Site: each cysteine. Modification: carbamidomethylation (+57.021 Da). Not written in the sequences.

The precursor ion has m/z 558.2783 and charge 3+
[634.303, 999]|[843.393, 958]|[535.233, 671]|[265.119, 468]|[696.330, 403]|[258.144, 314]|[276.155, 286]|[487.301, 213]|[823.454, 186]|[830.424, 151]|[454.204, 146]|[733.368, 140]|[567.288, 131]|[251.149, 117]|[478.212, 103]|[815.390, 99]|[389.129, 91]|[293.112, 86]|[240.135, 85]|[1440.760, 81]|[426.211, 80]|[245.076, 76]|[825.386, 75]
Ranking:
  STGAHLEFPVVGSDEK (0.99)
Modifications: none; Monoisotopic mass: 1671.8104 Da; Mass error: +1.6 ppm; Matched intensity: 80%; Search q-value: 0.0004
Identified fragments:
245.076  int(DE)
251.149  int(HL)
258.144  y2-H2O+
276.155  y2+
389.129  int(GSDE)
426.211  a5+
454.204  b5+
478.212  y4+
535.233  y5+
567.288  b6+
634.303  y6+
696.330  b7+
733.368  y7+
825.386  b8-H2O+
830.424  y8+
843.393  b8+

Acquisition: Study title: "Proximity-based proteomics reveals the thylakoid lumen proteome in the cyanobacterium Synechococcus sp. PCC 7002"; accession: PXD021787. The study's record names Synechococcus sp. and Picosynechococcus sp. PCC 7002. Sample details: strain: PCC 7002; material: cells; medium: A+ medium, 37 °C, continuous light; treatment: biotin-phenol 2.5 mM 30 min then H2O2 10 mM 1 min (APEX2 labelling); extract: streptavidin enrichment of biotinylated proteins, on-bead trypsin digest. Protease used: trypsin. Acquired on Q Exactive HF-X. These are deconvoluted peaks, so an ion of higher charge, the precursor included, can appear at its 1+ m/z.